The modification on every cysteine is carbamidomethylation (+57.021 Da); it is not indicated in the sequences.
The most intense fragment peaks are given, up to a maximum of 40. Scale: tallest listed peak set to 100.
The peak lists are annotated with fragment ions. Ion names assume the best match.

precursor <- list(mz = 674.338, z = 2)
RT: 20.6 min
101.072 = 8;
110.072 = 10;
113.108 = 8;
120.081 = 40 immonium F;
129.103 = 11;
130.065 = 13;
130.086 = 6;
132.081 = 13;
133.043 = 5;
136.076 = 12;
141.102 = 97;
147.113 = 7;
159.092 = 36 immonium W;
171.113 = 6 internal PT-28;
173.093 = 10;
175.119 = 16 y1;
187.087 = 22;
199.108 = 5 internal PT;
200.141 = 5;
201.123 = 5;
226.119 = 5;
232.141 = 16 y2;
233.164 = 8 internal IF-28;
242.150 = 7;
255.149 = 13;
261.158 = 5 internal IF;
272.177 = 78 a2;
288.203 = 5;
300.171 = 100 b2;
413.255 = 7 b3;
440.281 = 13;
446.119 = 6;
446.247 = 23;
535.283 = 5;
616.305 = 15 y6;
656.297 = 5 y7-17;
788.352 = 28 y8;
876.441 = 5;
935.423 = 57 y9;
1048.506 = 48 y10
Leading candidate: IWIFDGPTGEGR (confidence 0.99)
Modified residues: none
Elemental formula: C62H90N16O18
Source protein: WD repeat-containing protein 36 (WDR36, Q8NI36)
Protein positions: 303-314
Stretches of unproven order: I1-W2, D5-G6, P7-E10

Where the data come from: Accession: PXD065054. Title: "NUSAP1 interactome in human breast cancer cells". Source organism: Homo sapiens. Flag-tagged NUSAP1 was immunoprecipitated from MG132-treated triple-negative breast cancer cells to identify its binding partners. The interactome was used to find transcriptional corepressors that link NUSAP1 to HIF repression. The sample: strain: MDA-MB-231; material: cell lysate; genotype: stable Flag-NUSAP1 expression; health: triple-negative breast cancer; treatment: MG132; dose: 10 µM; time: 6 h; extract: anti-Flag immunoprecipitation. The sample was digested using trypsin. Run on Q Exactive HF, fragmented with HCD.